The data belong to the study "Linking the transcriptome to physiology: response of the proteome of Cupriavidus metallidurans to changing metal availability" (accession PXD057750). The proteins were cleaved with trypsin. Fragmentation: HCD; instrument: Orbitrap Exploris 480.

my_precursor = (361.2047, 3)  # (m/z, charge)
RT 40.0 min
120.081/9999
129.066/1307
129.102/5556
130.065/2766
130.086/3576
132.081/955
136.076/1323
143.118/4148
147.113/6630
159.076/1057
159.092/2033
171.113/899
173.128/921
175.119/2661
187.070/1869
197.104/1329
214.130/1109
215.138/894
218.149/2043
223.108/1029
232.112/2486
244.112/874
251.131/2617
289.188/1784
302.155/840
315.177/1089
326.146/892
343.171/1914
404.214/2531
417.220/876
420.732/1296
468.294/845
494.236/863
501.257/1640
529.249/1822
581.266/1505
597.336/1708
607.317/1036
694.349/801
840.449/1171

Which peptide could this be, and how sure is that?
AGLSGVEHAIK
Confidence: very high

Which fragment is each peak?
129.066 b2; 129.102 y1-H2O; 130.086 y1-NH3; 147.113 y1; 420.732 y8++; 468.294 y4; 597.336 y5; 840.449 y8

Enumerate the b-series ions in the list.
b2.

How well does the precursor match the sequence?
The error is -0.4 ppm relative to the theoretical m/z of 361.2049.

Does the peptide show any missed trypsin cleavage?
No missed sites.